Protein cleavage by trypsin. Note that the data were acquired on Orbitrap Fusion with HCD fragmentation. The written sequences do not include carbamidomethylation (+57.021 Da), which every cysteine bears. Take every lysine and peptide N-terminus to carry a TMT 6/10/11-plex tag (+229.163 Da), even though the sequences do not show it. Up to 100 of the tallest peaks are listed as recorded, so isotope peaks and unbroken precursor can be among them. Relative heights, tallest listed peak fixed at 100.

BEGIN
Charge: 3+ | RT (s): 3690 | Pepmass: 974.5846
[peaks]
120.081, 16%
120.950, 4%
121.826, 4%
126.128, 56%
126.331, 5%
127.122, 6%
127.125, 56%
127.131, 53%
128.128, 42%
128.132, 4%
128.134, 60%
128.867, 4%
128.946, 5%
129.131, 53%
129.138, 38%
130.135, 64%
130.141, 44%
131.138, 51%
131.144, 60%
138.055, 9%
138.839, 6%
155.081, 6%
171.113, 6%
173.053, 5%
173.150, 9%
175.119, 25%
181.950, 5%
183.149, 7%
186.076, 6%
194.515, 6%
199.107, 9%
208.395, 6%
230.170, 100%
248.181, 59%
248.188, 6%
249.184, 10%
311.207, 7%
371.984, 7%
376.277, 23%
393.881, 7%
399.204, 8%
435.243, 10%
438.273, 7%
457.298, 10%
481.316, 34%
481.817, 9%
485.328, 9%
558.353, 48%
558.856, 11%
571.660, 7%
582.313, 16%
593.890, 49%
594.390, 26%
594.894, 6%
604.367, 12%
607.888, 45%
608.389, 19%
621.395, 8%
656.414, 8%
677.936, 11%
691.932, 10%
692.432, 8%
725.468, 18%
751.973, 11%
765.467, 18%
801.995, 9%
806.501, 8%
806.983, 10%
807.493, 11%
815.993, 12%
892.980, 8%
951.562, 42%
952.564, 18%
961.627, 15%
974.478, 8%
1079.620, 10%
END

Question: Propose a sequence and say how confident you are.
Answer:
1) GGIFKPGVPAFTVLQPEGPLAVLR (99%)

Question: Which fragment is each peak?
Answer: {"120.081": "imm F", "126.128": "reporter", "127.122": "reporter", "127.125": "reporter", "127.131": "reporter", "128.128": "reporter", "128.132": "reporter", "128.134": "reporter", "129.131": "reporter", "129.138": "reporter", "130.135": "reporter", "130.141": "reporter", "131.138": "reporter", "131.144": "reporter", "155.081": "internal-PG", "171.113": "internal-GI", "175.119": "y1", "230.170": "intact tag", "438.273": "internal-VLQP", "457.298": "b3", "481.316": "b5++", "481.817": "b5++ 13C", "558.353": "b7++", "558.856": "b7++ 13C", "604.367": "b4", "607.888": "b8++", "608.389": "b8++ 13C", "656.414": "b9++", "691.932": "b10++", "692.432": "b10++ 13C", "725.468": "y7", "765.467": "b11++", "806.983": "b12-H2O++", "815.993": "b12++", "951.562": "y9", "952.564": "y9 13C", "961.627": "b5", "1079.620": "y10"}

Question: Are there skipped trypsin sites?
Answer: No missed cleavages.

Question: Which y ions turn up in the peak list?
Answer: y1, y7, y9 and y10.